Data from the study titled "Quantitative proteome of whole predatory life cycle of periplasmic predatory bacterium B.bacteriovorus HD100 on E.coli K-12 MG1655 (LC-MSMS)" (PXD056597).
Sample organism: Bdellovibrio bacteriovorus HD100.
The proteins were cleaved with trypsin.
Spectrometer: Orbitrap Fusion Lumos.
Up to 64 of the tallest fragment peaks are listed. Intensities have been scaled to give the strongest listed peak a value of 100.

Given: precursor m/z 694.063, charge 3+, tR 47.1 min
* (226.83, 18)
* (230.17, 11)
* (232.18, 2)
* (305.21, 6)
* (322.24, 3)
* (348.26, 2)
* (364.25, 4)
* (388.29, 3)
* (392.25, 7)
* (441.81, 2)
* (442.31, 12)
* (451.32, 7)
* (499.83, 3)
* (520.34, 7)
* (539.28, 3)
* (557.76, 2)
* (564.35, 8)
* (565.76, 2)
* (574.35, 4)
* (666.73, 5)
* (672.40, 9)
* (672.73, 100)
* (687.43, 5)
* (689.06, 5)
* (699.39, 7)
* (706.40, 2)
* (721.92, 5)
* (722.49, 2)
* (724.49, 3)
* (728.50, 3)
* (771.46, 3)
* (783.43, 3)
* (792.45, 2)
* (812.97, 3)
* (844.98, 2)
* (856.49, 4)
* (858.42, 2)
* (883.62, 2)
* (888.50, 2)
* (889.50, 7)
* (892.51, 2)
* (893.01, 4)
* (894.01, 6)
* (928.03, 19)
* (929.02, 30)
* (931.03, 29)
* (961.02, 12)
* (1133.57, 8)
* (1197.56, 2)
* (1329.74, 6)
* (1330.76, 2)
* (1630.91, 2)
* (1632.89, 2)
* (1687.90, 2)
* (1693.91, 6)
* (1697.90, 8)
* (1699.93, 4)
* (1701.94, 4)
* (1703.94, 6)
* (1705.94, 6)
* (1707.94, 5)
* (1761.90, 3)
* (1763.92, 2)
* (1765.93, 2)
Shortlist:
* [+304.2071]-SM[+15.9949]VISDEDK[+304.2071]K[+304.2071] (0.90)
Mods: a TMTpro tag on the N-terminus, oxidation on M2, a TMTpro tag on K9 and a TMTpro tag on K10
Matched intensity: 43%
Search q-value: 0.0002
Organism: Bdellovibrio bacteriovorus
Precursor neutral mass: 2079.167 Da
Peak assignments:
* 305.21 = whole tag
* 364.25 = a1
* 392.25 = b1
* 442.31 = y2²⁺
* 451.32 = y1
* 499.83 = y3²⁺
* 539.28 = b2
* 564.35 = y4²⁺
* 574.35 = b3-CH4SO
* 672.73 = prec-CH4SO³⁺
* 687.43 = b4-CH4SO
* 721.92 = y7²⁺
* 771.46 = y8²⁺
* 812.97 = y9-CH4SO²⁺
* 844.98 = y9²⁺
* 883.62 = y2
* 889.50 = b6-CH4SO
* 1133.57 = b8-CH4SO
* 1197.56 = b8
* 1329.74 = y6